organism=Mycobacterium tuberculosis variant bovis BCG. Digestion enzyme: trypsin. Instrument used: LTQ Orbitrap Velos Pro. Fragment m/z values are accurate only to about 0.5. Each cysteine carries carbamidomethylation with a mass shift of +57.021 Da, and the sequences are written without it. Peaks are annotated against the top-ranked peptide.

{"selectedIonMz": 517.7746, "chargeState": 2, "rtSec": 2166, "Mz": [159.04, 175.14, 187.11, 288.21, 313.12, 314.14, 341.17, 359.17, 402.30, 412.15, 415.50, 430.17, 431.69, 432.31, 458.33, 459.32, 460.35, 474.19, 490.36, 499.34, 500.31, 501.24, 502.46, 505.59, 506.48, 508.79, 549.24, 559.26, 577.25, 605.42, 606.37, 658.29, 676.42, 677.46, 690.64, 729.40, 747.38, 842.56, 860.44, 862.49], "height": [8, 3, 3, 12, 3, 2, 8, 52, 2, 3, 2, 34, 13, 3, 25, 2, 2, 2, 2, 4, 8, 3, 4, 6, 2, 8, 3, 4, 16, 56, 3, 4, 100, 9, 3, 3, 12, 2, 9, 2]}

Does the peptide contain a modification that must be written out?
No modification to report.

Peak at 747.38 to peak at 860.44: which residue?
The step is 113.06; leucine or isoleucine (L/I) has residue mass 113.08 and matches it.

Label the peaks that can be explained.
W immonium 159.04, y1 175.14, y2 288.21, b3-H2O 341.17, b3 or y3 359.17, b4-H2O 412.15, b4 430.17, y7^2 431.69, y4 458.33, y4 13C 459.32, p-H2O^2 508.79, a5 549.24, b5-H2O 559.26, b5 577.25, y5 605.42, y5 13C 606.37, b6-H2O 658.29, y6 676.42, y6 13C 677.46, b7-H2O 729.40, b7 747.38, b8 860.44

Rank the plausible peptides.
DGWAFVAIR
Assignment confidence: almost certain, 99%

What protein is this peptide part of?
Conserved exported protein of uncharacterized function (A4S10_03905, A0A045KCR7), residues 182 to 190.

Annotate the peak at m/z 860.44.
That peak, m/z 860.44, is b8: the first 8 residues (DGWAFVAI), charge 1+.